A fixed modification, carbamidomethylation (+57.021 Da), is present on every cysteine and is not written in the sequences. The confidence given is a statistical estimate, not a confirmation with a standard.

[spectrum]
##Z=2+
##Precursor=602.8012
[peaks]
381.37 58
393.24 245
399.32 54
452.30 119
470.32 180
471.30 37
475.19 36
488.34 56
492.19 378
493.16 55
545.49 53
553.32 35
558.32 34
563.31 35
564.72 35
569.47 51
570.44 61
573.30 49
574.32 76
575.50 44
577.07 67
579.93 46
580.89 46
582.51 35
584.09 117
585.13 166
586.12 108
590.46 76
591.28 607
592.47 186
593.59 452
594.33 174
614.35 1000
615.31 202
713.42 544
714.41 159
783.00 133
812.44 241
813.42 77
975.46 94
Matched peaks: 614.35 = y6; 591.28 = b5; 713.42 = y7; 593.59 = precursor-H2O^2; 492.19 = b4; 393.24 = b3; 812.44 = y8; 615.31 = y6 M+1; 592.47 = b5 M+1; 714.41 = y7 M+1; 975.46 = y9; 813.42 = y8 M+1; 574.32 = b5-NH3; 488.34 = y9^2; 493.16 = b4 M+1; 573.30 = b5-H2O; 475.19 = b4-NH3; 563.31 = a5
Suggested sequence: NDYVVPGNAQK (firm)
PTMs: none | Theoretical neutral mass: 1203.5884 Da | Explained intensity: 72% | Backbone bonds with an ion: 4 of 10

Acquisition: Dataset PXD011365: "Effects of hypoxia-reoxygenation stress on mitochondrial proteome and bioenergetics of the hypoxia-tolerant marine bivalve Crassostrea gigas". Sample from Magallana gigas. Cleavage enzyme: trypsin. Fragment tolerance: 0.5 m/z.